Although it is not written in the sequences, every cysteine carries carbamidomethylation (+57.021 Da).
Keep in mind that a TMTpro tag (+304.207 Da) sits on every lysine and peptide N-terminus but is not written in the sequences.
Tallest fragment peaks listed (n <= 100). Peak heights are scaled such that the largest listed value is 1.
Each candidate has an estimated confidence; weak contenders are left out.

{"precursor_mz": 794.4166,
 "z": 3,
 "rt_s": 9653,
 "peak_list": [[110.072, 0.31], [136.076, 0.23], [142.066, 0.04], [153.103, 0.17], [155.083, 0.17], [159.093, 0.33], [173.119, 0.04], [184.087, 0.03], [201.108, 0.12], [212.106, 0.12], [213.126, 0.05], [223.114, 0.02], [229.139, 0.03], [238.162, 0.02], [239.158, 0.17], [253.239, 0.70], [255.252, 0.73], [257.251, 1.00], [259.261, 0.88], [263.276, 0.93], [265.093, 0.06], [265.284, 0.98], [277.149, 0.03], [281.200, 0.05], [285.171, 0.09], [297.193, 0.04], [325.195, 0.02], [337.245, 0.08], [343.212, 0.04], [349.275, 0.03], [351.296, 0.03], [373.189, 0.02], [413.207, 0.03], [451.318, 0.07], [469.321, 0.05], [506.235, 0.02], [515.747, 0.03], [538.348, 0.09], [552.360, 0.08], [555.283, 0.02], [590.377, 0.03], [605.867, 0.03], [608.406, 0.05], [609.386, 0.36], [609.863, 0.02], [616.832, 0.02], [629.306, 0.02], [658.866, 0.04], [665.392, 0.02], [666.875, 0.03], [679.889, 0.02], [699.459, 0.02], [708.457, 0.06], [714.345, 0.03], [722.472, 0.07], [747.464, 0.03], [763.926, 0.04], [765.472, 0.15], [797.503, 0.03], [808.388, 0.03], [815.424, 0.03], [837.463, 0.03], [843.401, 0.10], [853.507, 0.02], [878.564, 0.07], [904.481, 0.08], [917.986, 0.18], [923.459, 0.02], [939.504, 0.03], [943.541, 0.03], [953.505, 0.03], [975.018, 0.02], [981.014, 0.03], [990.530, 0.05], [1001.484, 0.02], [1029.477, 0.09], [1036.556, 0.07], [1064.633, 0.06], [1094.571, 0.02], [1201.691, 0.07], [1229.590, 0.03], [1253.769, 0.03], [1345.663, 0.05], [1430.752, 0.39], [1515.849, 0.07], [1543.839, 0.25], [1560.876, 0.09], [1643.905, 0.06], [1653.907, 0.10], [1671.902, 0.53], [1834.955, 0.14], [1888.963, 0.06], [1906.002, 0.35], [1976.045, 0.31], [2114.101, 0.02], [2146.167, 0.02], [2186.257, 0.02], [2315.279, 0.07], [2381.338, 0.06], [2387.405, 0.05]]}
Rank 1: YCNTWPMAISMLASK
P(correct): 90%
Mods: only the fixed ones | Chemical formula: C94[13C]14H171N21[15N]4O28S3 | Theoretical neutral mass: 2380.2239 Da | Explained intensity: 11% | Backbone bonds with an ion: 7 of 14 | Order not shown by the fragments: Y1-T4, P6-S10
Annotation:
609.386,y3
159.093,immonium W
136.076,immonium Y
843.401,b4
1029.477,b5
538.348,y2
451.318,y1
722.472,y4
714.345,a3
853.507,y5
1001.484,a5

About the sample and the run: The sample derives from Cricetulus griseus. Recorded for this sample: run type: fraction series; strain: CHO-K1 GS; material: cells; extract: tryptic peptides, high pH reversed-phase fraction; fraction: fraction 4. The proteins underwent trypsin digestion. Recorded on timsTOF Pro.